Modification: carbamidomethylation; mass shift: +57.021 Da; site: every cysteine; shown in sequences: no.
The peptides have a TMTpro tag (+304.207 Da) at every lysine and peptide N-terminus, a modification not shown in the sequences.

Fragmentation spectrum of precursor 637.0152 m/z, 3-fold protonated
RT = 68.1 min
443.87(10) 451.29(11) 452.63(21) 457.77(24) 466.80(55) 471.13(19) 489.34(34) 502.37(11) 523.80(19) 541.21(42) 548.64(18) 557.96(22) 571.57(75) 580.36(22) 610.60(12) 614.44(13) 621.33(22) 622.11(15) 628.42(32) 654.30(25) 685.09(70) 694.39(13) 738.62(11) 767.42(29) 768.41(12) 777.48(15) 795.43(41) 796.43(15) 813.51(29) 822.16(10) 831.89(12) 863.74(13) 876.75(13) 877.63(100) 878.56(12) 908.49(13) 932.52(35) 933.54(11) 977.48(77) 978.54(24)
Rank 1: ELFTHPLILPCQH
Assignment confidence: 0.99
PTMs: only the fixed ones
Formula: C82[13C]7H138N20[15N]2O22S
Error: -0.8 ppm
Bond coverage: 9 of 12
From protein: E3 ubiquitin-protein ligase TRIM36 (TRIM36, Q9NQ86)
Termini: one end was not made by the enzyme
Fragment assignments: b5²⁺ (466.80), y8²⁺ (489.34), y4 (541.21), y9²⁺ (557.96), b8²⁺ (628.42), y5 (654.30), b9²⁺ (685.09), b3 (694.39), y12²⁺ (738.62), y6 (767.42), y6 13C (768.41), b4-H2O (777.48), b4 (795.43), b4 13C (796.43), b11²⁺ (813.51), b12²⁺ (877.63), b5 (932.52), b5 13C (933.54), y8 (977.48), y8 13C (978.54)

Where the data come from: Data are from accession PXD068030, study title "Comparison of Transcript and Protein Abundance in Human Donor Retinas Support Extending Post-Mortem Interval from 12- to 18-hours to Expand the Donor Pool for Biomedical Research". The sample under study is from Homo sapiens. Enzymatic digestion was performed using trypsin. Precursors were fragmented using CID; instrument: Orbitrap Eclipse. Low-resolution MS/MS; allow 0.5 m/z on fragment masses.